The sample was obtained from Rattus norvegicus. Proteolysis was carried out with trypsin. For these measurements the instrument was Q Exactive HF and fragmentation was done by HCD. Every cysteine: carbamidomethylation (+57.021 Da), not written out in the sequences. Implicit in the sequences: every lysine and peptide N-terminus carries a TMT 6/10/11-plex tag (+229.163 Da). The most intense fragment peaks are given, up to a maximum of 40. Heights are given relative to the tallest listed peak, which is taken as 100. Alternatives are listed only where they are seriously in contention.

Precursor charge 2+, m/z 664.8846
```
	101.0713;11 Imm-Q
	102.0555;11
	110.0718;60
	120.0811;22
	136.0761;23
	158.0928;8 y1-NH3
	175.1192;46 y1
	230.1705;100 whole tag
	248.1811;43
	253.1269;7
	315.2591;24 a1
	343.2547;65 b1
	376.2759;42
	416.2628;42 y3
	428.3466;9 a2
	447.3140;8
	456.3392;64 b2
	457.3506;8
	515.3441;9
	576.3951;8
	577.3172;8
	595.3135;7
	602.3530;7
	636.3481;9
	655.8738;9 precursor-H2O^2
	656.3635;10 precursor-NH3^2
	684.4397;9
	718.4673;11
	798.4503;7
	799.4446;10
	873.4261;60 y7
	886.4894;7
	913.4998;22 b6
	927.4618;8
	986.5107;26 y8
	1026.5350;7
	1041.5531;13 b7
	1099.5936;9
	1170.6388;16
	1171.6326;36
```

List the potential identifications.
{"LLPMNDQIR": 0.99}

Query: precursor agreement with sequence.
The mass error is +4.6 ppm, as the calculated m/z is 664.8815.